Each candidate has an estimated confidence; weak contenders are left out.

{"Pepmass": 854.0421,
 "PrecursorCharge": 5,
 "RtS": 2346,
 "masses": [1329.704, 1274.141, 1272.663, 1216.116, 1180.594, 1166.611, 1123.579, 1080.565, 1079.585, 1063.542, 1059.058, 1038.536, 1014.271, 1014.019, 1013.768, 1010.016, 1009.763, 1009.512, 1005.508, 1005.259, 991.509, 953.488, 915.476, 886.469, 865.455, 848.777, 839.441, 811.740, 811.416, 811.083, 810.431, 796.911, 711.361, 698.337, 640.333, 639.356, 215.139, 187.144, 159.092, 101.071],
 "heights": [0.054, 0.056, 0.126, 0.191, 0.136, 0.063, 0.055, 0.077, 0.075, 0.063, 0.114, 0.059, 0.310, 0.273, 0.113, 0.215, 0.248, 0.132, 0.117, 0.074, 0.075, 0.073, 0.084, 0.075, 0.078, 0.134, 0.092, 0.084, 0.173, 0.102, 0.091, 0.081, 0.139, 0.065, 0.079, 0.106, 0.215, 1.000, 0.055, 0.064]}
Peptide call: TIGAVRPSAPESQNNSLLANEGMYTKKELQDLVAYCKAR
Reliability: highly likely
Lower-ranked matches: nothing close
PTMs: none | Formula: C183H301N53O60S2 | Theoretical neutral mass: 4265.1573 Da | Precursor error: +3.9 ppm | Explained intensity: 58% | Bonds covered: 16 of 38 | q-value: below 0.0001 | Source protein: beta-N-acetylhexosaminidase (Amuc_1032, B2UQX3) | Protein positions: 164-202 | Species: Akkermansia muciniphila | Precursor neutral mass: 4265.174 Da | Order not shown by the fragments: T1-I2, G3-E11, G22-K27, E28-Q30, D31-L32, Y35-R39
Assigned peaks:
640.33	y5
711.36	y6
810.43	y7
1038.54	y9
1059.06	y18++
1123.58	y19++
1180.59	y20++
1216.12	y21++
811.08	y21+++
1272.66	y22++
848.78	y22+++
886.47	y23+++
915.48	y24+++
991.51	y26+++
215.14	b2
1079.59	b11
1166.61	b12
953.49	b27+++
187.14	a2
101.07	imm Q
811.42	y21+++ 13C

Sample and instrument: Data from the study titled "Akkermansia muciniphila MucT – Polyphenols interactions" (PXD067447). Derived from Akkermansia muciniphila ATCC BAA-835. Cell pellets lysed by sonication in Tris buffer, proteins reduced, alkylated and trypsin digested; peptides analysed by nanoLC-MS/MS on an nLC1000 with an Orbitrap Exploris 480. Recorded for this sample: strain: MucT (ATCC BAA-835); material: cells; medium: basal medium; treatment: vehicle control; time: 21 h. The peptides result from digestion with trypsin. Precursors were fragmented using HCD; instrument: Orbitrap Exploris 480.